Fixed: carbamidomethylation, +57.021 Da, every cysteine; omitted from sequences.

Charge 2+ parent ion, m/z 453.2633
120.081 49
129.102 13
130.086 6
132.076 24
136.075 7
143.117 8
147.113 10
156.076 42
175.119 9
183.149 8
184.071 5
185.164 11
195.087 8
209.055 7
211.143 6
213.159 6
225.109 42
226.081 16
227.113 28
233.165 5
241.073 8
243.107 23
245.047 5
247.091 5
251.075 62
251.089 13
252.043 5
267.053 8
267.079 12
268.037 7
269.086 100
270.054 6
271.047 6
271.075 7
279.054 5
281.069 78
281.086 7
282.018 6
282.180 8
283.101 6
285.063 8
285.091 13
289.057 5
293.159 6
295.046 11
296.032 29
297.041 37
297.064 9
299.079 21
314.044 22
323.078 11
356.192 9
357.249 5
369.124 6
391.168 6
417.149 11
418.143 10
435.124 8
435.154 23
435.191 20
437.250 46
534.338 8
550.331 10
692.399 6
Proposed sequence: NQLLPLAH (secure, 98%)
PTMs: none; Formula: C41H68N12O11; Theoretical neutral mass: 904.5131 Da; Bonds covered: 5 of 7; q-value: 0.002; Species: Homo sapiens; Residues whose order the peaks leave open: N1-Q2, P5-L6
Ion assignments: 437.25 (y4); 156.08 (y1); 227.11 (y2); 243.11 (b2); 226.08 (b2-NH3); 550.33 (y5); 356.19 (b3)

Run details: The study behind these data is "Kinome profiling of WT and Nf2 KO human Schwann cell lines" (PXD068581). Organism of origin: Homo sapiens. Sample details: strain: hTERT ipn02.3 2lambda Schwann cell line; material: cultured Schwann cells; genotype: NF2 knockout; clone: NF2 knockout clone 3; medium: DMEM with 10% fetal bovine serum; extract: multiplexed kinase inhibitor bead (MIB) enrichment. Protease: trypsin. Measured on Q Exactive HF (HCD).